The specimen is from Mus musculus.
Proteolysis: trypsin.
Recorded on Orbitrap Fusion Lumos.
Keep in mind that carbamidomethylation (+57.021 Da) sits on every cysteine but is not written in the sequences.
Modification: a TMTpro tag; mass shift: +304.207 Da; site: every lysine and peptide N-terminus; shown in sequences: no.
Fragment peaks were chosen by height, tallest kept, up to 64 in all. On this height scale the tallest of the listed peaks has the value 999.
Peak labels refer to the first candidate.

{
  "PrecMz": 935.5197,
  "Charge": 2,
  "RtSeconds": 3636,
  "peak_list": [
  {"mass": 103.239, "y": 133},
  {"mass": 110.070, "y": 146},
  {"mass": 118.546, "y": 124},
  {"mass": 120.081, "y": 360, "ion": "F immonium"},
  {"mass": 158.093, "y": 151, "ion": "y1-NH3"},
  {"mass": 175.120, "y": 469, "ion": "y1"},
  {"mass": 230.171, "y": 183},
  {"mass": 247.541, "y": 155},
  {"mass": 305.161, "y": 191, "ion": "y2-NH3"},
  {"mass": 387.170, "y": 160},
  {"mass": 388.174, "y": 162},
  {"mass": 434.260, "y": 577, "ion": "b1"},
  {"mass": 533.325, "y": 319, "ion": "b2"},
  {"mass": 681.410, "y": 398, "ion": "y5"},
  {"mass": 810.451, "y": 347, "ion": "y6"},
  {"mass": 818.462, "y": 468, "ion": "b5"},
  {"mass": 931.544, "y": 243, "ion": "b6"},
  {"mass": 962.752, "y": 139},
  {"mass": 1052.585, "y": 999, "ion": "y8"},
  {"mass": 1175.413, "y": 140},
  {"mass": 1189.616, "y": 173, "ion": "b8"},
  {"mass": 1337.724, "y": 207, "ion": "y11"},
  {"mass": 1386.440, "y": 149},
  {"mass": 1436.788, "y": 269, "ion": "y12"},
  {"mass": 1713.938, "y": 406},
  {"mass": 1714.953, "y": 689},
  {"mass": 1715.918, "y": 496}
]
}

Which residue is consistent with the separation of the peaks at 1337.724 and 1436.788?
The gap equals 99.064 and corresponds to valine (V), which has a residue mass of 99.068.

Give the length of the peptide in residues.
13 amino acid residues.

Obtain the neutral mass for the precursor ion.
It is 1869.025 Da, since (m/z − 1.00728) × 2 gives that value.

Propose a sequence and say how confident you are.
EVLGDLEEFLVFR [very strong]

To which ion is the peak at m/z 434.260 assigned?
m/z 434.260 is b1: the first residue (E), charge 1+.